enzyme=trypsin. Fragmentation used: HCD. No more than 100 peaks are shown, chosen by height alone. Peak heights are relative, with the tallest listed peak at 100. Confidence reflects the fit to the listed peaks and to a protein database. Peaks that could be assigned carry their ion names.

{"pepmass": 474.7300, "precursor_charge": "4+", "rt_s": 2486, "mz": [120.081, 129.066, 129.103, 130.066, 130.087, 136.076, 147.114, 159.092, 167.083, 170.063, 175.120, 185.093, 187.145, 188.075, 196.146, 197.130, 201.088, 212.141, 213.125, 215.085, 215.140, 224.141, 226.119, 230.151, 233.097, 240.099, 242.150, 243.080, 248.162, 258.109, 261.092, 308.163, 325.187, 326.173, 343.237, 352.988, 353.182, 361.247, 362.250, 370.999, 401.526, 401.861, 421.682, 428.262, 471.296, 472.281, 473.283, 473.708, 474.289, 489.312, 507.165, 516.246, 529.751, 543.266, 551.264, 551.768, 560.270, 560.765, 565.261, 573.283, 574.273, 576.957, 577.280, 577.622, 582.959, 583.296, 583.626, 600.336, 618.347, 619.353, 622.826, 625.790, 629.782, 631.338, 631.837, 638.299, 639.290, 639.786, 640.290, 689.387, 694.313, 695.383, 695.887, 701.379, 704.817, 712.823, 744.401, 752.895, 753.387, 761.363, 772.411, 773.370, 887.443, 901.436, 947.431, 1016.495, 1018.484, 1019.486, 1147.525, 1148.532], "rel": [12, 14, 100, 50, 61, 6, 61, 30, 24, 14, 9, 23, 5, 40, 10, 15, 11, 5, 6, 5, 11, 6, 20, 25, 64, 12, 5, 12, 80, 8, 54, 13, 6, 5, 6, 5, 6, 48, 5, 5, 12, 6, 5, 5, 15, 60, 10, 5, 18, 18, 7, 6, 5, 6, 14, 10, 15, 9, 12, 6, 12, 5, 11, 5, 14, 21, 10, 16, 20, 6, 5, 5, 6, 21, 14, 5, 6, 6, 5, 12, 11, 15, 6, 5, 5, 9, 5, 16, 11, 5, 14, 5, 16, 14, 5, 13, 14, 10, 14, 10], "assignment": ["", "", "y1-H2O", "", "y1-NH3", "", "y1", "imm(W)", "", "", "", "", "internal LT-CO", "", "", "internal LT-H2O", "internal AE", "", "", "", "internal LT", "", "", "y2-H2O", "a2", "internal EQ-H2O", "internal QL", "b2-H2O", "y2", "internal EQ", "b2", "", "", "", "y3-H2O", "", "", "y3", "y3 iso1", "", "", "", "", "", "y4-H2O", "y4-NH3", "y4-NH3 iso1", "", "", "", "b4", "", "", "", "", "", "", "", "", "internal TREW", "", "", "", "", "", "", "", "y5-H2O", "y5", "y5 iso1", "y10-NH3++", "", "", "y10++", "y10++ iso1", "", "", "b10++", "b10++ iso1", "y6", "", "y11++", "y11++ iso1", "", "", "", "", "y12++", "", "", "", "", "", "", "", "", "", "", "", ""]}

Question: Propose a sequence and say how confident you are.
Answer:
  MEMDKTREWAEQLTK (90%)